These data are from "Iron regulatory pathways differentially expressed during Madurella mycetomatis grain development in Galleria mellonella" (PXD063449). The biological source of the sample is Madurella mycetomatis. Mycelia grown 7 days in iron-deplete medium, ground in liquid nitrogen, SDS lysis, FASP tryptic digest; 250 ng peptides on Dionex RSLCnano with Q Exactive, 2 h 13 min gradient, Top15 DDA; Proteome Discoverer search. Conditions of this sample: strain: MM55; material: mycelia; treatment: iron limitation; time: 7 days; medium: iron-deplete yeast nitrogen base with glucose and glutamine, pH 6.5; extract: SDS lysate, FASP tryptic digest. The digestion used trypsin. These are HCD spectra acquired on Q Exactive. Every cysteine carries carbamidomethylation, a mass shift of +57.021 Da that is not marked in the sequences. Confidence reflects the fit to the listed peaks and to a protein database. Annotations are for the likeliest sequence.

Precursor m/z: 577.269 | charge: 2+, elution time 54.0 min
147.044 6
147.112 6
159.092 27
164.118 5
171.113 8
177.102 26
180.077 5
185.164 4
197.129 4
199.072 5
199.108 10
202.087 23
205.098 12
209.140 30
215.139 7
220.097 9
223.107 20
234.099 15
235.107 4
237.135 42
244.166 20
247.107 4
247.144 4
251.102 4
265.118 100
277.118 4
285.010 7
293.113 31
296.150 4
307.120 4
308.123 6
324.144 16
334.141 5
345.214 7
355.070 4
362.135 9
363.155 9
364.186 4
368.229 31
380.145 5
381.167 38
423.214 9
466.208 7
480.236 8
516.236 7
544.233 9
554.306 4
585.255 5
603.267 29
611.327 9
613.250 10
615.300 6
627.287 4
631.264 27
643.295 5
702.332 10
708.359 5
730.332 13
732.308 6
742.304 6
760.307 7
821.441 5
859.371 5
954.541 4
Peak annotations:
368.23 y3 +HVL
554.31 y4 +W
611.33 y5 +G
293.11 b2 +YE
380.15 b3 +S
362.14 b3-18
265.12 a2
308.12 int(SYG)
381.17 int(GWH)
423.21 int(WHV)
480.24 int(GWHV)
544.23 int(YGWH)
159.09 immonium W
Sequences that fit:
1. YESYGWHVL (confidence 80%)
2. none of these (confidence 20%)